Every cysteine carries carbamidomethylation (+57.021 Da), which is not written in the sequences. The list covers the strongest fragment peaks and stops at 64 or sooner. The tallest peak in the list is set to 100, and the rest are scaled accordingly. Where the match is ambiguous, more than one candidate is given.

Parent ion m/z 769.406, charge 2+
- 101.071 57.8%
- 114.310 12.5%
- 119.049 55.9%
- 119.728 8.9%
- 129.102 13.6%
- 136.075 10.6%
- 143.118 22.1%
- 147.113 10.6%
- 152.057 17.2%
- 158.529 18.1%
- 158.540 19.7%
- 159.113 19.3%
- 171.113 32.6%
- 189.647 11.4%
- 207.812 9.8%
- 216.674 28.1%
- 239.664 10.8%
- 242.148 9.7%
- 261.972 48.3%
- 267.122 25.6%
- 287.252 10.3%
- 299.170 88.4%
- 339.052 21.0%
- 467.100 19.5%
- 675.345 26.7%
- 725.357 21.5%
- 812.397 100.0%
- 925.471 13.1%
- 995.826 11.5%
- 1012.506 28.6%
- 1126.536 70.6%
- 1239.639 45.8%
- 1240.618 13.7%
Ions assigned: 147.113 y1 | 725.357 y6 | 812.397 y7 | 925.471 y8 | 1012.506 y9 | 1126.536 y10 | 1239.639 y11 | 171.113 b2 | 299.170 b3 | 129.102 y1-H2O | 675.345 y12-H2O 2+ | 143.118 a2 | 242.148 int. QL | 101.071 imm(Q)
Best match: AVQLNSLSGFCLTK (0.99)
Modifications: only the fixed ones
Formula: C67H112N18O21S
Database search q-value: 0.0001
Organism: Escherichia coli
Precursor neutral mass: 1536.797 Da

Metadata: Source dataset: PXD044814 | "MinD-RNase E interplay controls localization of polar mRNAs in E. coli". Sample organism: Escherichia coli. Conditions of this sample: strain: chi1488 (minicell-producing); material: minicells (cell poles); extract: anti-GFP pull-down of MS2-GFP-bound RNA, on-bead tryptic digest. The enzyme used for digestion was trypsin. Which instrument? Q Exactive Plus. Processing: isotope clusters collapsed and converted to charge 1; other peaks left as measured.